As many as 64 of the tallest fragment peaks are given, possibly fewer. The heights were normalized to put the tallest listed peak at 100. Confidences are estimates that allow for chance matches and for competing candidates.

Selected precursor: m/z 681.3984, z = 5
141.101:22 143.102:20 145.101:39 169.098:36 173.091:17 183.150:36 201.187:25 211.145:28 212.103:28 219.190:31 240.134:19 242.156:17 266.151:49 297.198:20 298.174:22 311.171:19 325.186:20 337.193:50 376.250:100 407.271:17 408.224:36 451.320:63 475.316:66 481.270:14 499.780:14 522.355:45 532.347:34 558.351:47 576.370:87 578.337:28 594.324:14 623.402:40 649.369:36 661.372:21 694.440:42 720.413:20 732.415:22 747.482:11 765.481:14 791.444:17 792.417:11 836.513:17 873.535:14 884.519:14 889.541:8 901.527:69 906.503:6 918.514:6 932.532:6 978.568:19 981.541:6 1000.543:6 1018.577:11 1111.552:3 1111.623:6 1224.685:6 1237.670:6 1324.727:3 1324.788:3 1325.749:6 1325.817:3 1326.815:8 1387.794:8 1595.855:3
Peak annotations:
| m/z | ion |
|---|---|
| 212.103 | internal PGG |
| 240.134 | internal PAA |
| 266.151 | internal PPA |
| 298.174 | internal VTP |
| 311.171 | internal PAAA |
| 325.186 | internal PGGL |
| 376.250 | b1+ |
| 408.224 | internal PPAAA |
| 451.320 | y1+ |
| 475.316 | b2+ |
| 522.355 | y2+ |
| 558.351 | b3-H2O+ |
| 576.370 | b3+ |
| 623.402 | y3+ |
| 649.369 | internal PPMPLL |
| 694.440 | y4+ |
| 765.481 | y5+ |
| 836.513 | y6+ |
| 889.541 | y7-H2O+ |
| 901.527 | b6+ |
| 1387.794 | y13+ |
Potential peptides:
- (itraq8)-AVTPPMPLLTPATPGGLPPAAAVAAAAATAK(itraq8) (fairly confident, 90%)
PTMs: an iTRAQ 8-plex tag on the N-terminus and an iTRAQ 8-plex tag on K31; Theoretical neutral mass: 3401.9570 Da; Mass error: -0.4 ppm; Share of listed intensity explained: 55%; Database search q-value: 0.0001; Neutral mass: 3401.956 Da

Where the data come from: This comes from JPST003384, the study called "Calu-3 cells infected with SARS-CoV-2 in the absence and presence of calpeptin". Source species: Homo sapiens. The proteins underwent trypsin digestion. Analysis was carried out on TripleTOF 5600.